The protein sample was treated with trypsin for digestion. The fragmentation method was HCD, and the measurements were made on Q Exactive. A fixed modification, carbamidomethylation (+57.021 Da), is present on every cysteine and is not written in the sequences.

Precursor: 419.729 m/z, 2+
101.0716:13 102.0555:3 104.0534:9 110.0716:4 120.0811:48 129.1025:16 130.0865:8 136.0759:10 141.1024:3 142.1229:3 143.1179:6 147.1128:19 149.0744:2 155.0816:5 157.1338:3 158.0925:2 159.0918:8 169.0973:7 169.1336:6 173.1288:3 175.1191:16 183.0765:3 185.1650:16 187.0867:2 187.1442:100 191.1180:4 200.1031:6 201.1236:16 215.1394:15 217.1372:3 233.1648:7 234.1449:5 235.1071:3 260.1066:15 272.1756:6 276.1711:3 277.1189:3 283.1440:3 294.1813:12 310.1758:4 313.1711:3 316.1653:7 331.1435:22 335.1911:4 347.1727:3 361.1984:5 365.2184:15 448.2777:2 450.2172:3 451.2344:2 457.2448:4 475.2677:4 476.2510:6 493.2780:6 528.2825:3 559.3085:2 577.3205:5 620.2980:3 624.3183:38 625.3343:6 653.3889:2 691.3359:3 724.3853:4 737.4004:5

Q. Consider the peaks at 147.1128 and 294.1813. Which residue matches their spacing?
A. Spacing 147.0685 -> phenylalanine (F), residue mass 147.0684.

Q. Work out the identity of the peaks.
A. 147.1128 [y(1) +K], 294.1813 [y(2) +F], 365.2184 [y(3) +A], 493.2780 [y(4) +Q], 624.3183 [y(5) +M], 737.4004 [y(6) +L], 215.1394 [b(2) +TL], 129.1025 [y(1)-H2O], 130.0865 [y(1)-NH3], 276.1711 [y(2)-H2O], 475.2677 [y(4)-H2O], 476.2510 [y(4)-NH3], 187.1442 [a(2)], 200.1031 [int(QA)], 260.1066 [int(MQ)], 331.1435 [int(MQA)], 347.1727 [int(QAF)], 101.0716 [Q immonium], 104.0534 [M immonium], 120.0811 [F immonium]

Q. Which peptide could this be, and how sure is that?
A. TLMQAFK, high, 99%

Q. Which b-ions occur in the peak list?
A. b2.

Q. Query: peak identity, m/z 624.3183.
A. For m/z 624.3183, the assignment is y(5): the last 5 residues (MQAFK), charge 1+.

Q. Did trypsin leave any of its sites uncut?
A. No.